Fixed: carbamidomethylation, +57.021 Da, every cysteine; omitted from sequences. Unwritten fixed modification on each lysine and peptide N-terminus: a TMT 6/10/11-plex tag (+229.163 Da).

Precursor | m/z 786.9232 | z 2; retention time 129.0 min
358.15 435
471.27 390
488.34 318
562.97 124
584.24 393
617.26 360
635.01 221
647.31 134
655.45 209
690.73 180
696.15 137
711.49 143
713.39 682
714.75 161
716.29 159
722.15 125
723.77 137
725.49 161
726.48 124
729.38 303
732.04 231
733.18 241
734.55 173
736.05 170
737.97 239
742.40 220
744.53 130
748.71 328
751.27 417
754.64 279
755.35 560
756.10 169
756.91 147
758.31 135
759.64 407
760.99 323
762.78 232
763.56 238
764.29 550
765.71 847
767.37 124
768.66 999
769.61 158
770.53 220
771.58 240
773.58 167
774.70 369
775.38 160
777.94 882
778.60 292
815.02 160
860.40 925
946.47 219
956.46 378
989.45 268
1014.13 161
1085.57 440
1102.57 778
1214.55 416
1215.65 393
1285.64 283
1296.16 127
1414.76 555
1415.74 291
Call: QLLEGGEEEALR
Match probability: 99%
Alternatives: -
Mods: only the fixed ones; Calculated mass: 1571.8358 Da; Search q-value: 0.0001; Source protein: Unconventional myosin-Ic (Myo1c, Q63355); Position in protein: 223-234; Protein's organism: Rattus norvegicus; Neutral mass: 1571.832 Da; Order taken from the database: G6-E7, L11-R12
Fragment matches: y4 (488.34); y5 (617.26); y8 (860.40); y9 (989.45); y10 (1102.57); b1 (358.15); b2 (471.27); b3 (584.24); b4 (713.39); b5 (770.53); b7 (956.46); b8 (1085.57); b9 (1214.55); b10 (1285.64); a5 (742.40); parent-H2O^2 (777.94)

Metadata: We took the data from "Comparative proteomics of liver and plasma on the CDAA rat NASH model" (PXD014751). Material from Rattus norvegicus was analysed. Conditions of this sample: strain: Han Wistar (RjHan:WI); time: 12 weeks on diet; diet: CDAA and CSAA animals mixed in one TMT plex. The digestion used trypsin. Instrument and fragmentation method: Orbitrap Fusion Lumos, CID. Low-resolution MS/MS; allow 0.5 m/z on fragment masses.